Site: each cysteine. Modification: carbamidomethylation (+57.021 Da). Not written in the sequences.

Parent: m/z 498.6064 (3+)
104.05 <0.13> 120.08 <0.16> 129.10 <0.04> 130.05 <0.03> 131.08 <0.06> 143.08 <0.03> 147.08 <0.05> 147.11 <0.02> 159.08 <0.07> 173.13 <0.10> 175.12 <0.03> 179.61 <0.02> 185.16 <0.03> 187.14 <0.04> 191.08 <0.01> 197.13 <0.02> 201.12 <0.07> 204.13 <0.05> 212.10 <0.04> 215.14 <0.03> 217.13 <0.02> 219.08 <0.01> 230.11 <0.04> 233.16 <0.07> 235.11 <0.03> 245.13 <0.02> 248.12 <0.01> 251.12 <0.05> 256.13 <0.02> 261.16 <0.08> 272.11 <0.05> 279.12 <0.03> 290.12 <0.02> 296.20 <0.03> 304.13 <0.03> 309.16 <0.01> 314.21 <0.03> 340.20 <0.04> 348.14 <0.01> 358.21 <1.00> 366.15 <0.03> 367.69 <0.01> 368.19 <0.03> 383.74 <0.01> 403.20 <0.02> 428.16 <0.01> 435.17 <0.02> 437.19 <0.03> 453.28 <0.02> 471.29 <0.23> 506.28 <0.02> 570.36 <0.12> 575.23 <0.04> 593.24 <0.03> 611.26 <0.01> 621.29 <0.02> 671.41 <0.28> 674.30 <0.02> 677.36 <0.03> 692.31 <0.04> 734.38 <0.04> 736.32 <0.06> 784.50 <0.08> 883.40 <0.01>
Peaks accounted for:
- 104.05: M immonium
- 120.08: F immonium
- 129.10: y1-H2O
- 131.08: y3²⁺
- 147.11: y1
- 159.08: b2
- 173.13: int(TV-CO)
- 179.61: y4²⁺
- 187.14: int(IT-CO)
- 191.08: int(SM-CO)
- 197.13: int(IT-H2O)
- 201.12: int(TV)
- 204.13: y2
- 212.10: int(PGG)
- 215.14: int(IT)
- 219.08: int(SM)
- 235.11: int(FS)
- 251.12: int(MF-CO)
- 261.16: y3
- 272.11: b3-H2O
- 279.12: int(MF)
- 290.12: b3
- 296.20: int(VIT-H2O)
- 314.21: int(VIT)
- 340.20: y4-H2O
- 348.14: int(SMF-H2O)
- 358.21: y4
- 366.15: int(SMF)
- 383.74: y8-H2O²⁺
- 437.19: b4
- 471.29: y5
- 570.36: y6
- 593.24: b6-H2O
- 671.41: y7
- 692.31: b7-H2O
- 784.50: y8
Putative IDs:
  ASMFSSVITVIPGGK, 99%
Mods: none; Elemental formula: C67H112N16O20S; Theoretical neutral mass: 1492.7960 Da; Explained intensity: 80%; Protein: Ligand-binding protein SH3 (EHO51_15235, A0A3G8M7L2); Location: 106-120; Residues the ladder does not order: A1-S2, S5-V7

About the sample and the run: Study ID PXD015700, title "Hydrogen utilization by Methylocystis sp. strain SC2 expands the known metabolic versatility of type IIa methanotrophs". The sample originates from Methylocystis hydrogenophila. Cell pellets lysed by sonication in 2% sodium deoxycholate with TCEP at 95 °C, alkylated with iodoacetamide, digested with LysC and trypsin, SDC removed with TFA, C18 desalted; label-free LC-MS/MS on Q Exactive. Sample conditions: strain: SC2; material: cells. The proteins underwent trypsin digestion. Tandem mass spectra were obtained on Q Exactive.